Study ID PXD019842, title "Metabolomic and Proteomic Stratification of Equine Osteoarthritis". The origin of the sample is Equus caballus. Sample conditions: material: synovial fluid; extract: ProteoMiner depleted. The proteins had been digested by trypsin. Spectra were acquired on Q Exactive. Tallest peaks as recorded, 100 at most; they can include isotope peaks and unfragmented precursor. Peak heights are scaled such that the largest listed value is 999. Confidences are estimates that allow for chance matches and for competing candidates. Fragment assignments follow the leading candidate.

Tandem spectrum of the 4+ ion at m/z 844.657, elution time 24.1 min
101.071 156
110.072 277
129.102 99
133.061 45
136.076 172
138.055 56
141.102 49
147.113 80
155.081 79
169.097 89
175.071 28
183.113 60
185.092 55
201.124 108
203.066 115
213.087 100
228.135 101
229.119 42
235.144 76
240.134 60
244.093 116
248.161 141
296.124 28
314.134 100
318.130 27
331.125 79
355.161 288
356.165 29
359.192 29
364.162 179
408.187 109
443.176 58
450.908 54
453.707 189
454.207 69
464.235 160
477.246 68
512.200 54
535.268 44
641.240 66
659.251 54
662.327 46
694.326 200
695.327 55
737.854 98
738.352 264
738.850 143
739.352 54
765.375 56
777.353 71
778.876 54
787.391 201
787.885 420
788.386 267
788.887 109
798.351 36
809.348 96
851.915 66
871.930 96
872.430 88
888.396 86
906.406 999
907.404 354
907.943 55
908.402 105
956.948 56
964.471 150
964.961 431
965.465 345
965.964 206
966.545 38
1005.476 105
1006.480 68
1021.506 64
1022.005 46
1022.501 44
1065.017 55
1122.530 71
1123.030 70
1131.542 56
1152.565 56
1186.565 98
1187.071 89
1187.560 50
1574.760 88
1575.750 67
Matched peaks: y1 +K = 147.113, y2 +T = 248.161, y4 +SE = 464.235, y6 +TE = 694.326, y7 +D = 809.348, y8 +P = 906.406, y8²⁺ = 453.707, y9 +V = 1005.476, b3 +PEH = 364.162, b4 +L = 477.246, b6 +GQ = 662.327, b13²⁺ = 737.854, b14²⁺ +V = 787.391, b18²⁺ = 964.471, y1-H2O = 129.102, y3-H2O = 359.192, y8-H2O = 888.396, b14-NH3²⁺ = 778.876, internal PA-CO = 141.102, internal PA = 169.097, internal SD-CO = 175.071, internal LS-H2O = 183.113, internal PD-CO = 185.092, internal LS = 201.124, internal SD = 203.066, internal PD = 213.087, internal VQ = 228.135, internal EV = 229.119, internal PAA = 240.134, internal DQ = 244.093, internal PDT-H2O = 296.124, internal PDT = 314.134, internal TES = 318.130, internal SDQ = 331.125, internal PAAD = 355.161, internal PDTE = 443.176, internal PDTESE = 659.251, immonium Q = 101.071, immonium H = 110.072, internal PAAD M+1 = 356.165, y8²⁺ M+1 = 454.207, y6 M+1 = 695.327, y8 M+1 = 907.404, y8 M+2 = 908.402, y9 M+1 = 1006.480
What it could be: {"PEHLGQNGVQREEVPAADLSDQVPDTESETK": "90%"}
Explained intensity: 56%; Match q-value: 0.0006; From protein: Complement C3 (C3, A0A9L0RG95); Organism: Equus caballus